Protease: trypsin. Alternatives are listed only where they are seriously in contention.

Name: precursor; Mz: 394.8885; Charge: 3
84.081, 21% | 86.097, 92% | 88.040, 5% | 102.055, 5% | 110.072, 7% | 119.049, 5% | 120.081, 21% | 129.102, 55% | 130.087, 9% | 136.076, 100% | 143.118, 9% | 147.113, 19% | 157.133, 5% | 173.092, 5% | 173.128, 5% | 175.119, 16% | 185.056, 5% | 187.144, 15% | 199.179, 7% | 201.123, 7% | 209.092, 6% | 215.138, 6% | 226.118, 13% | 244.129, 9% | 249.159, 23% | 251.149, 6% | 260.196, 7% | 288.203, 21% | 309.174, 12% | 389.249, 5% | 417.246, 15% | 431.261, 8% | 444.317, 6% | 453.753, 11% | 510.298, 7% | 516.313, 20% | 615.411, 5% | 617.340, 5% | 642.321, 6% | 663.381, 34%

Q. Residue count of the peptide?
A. Residues: 9.

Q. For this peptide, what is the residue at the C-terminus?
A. Arginine (R).

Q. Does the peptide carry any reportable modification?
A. No modification to report.

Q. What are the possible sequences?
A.
  YIDKFVELR: 0.99

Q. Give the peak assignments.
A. 84.081: imm. K-NH3, 86.097: imm. L/I, 88.040: imm. D, 102.055: imm. E, 120.081: imm. F, 136.076: imm. Y, 175.119: y1, 244.129: internal DK, 249.159: a2, 288.203: y2, 417.246: y3, 453.753: y7^2+, 510.298: y8^2+, 516.313: y4, 663.381: y5

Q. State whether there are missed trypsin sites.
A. Yes; the enzyme missed 1, after K4.